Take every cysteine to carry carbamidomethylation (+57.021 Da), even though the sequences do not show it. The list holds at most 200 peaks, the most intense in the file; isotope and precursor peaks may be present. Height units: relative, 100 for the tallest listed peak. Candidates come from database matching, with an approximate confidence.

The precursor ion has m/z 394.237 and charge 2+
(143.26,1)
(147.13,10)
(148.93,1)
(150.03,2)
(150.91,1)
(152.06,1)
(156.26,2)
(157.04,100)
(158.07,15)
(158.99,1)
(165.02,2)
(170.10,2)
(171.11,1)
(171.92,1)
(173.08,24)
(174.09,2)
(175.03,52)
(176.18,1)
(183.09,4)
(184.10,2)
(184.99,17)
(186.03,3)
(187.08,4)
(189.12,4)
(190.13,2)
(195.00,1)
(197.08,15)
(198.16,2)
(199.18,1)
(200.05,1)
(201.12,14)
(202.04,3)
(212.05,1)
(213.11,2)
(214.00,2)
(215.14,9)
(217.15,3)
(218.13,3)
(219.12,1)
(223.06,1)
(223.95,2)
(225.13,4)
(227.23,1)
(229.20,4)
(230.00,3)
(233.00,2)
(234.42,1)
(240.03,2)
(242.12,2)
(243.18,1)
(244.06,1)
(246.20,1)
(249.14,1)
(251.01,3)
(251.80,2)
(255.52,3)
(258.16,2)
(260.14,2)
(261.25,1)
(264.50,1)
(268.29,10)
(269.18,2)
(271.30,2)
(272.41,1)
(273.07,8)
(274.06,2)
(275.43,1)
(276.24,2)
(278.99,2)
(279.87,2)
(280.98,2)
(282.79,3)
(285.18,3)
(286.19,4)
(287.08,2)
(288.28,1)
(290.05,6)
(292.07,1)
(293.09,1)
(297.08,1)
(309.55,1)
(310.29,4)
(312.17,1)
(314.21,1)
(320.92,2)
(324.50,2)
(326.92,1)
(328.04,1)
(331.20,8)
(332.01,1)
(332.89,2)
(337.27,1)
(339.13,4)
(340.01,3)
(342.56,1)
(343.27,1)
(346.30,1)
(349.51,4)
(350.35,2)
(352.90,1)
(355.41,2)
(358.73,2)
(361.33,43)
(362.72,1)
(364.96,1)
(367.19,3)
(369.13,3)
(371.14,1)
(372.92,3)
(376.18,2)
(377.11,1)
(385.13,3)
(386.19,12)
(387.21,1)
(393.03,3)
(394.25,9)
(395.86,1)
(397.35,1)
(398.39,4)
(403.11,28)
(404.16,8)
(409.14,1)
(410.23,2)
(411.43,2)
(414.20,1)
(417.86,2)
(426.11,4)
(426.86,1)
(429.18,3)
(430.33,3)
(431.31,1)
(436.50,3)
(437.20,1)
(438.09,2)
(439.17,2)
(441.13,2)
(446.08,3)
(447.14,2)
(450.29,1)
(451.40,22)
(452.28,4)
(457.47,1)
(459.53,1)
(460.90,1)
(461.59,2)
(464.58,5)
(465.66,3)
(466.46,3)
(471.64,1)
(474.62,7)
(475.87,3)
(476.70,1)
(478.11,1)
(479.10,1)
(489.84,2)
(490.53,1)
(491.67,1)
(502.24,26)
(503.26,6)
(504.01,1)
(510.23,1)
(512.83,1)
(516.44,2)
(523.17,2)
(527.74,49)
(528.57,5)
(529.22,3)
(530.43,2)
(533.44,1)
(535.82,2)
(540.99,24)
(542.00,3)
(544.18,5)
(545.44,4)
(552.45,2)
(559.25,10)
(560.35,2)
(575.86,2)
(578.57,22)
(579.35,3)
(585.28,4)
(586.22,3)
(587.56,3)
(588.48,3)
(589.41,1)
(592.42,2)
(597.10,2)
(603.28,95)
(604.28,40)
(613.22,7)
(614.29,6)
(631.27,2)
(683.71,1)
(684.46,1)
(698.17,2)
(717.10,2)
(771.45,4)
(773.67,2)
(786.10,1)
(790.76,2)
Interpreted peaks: 175.03 (y1 +R), 290.05 (y2 +D), 403.11 (y3 +L), 502.24 (y4 +V), 603.28 (y5 +T), 184.99 (b2 +AI), 286.19 (b3 +T), 613.22 (b6 +VLD), 273.07 (y2-NH3), 367.19 (b4-H2O), 258.16 (a3), 157.04 (a2 or y1-H2O), 404.16 (y3 iso1), 503.26 (y4 iso1), 604.28 (y5 iso1)
Best hit: AITVLDR
Probability: 0.99
Competing matches: none found
PTMs: none | Molecular formula: C34H62N10O11 | Theoretical neutral mass: 786.4600 Da | Cleavages seen: 5 of 6 | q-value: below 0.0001 | Protein: Pyruvate:ferredoxin oxidoreductase (nifJ, E8RK87) | Taxon: Filifactor alocis | Neutral mass: 786.459 Da

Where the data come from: Sample: Filifactor alocis. The sample: material: cells; medium: fastidious anaerobe agar; time: 3 days; extract: tryptic digest (PreOmics iST). Enzyme used for proteolysis: trypsin. MS/MS on Orbitrap Fusion, fragmentation by HCD. Fragment m/z values are accurate only to about 0.5.